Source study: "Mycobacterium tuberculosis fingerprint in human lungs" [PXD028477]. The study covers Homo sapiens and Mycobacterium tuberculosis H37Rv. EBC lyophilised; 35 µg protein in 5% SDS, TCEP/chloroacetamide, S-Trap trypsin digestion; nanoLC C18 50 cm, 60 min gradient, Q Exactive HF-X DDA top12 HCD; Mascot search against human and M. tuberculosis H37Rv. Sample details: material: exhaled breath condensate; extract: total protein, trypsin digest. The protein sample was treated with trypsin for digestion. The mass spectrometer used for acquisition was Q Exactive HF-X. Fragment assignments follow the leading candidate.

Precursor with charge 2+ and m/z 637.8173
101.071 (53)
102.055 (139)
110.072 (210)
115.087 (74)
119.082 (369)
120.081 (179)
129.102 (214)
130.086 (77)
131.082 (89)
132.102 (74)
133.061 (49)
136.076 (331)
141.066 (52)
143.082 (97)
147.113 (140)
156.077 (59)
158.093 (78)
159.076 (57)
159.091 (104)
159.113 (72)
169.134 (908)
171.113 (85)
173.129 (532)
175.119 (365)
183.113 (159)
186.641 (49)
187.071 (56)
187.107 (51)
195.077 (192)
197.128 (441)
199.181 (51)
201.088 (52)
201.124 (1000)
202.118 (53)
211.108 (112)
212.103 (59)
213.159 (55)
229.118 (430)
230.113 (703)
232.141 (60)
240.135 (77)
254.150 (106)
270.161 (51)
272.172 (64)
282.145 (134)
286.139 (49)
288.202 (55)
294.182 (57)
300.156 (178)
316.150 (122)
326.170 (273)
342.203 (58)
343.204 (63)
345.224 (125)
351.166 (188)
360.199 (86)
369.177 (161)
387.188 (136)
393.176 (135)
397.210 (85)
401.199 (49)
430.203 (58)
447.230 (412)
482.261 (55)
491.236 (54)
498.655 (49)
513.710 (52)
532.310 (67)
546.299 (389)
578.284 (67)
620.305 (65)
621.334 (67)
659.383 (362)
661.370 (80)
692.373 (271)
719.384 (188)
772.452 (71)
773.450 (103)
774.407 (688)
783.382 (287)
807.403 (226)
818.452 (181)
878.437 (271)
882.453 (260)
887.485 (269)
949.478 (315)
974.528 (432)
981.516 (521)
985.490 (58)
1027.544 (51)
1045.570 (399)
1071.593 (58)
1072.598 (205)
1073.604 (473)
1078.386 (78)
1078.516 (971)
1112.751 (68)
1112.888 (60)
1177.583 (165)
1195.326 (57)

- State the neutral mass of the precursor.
  1273.620 Da, obtained as 2 × (m/z − 1.00728).

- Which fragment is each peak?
  175.119 [y_1], 345.224 [y_3], 621.334 [y_5], 692.373 [y_6], 807.403 [y_7], 878.437 [y_8], 949.478 [y_9], 1078.516 [y_10], 1177.583 [y_11], 197.128 [b_2], 326.170 [b_3], 397.210 [b_4], 158.093 [y_1-NH3], 169.134 [a_2], 282.145 [int VEA-H2O], 300.156 [int VEA], 102.055 [E immonium], 120.081 [F immonium]

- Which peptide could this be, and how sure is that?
  PVEAADAFEAVR
Match probability: 90%

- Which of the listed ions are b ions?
  b2, b3 and b4.

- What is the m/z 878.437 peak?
  The ion at m/z 878.437 is y_8, corresponding to the last 8 residues (ADAFEAVR), charge 1+.

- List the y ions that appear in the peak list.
  y1, y3, y5, y6, y7, y8, y9, y10 and y11.

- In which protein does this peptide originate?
  Phenylalanine--tRNA ligase beta subunit (pheT, P9WFU1, Mycobacterium tuberculosis), residues 649 to 660.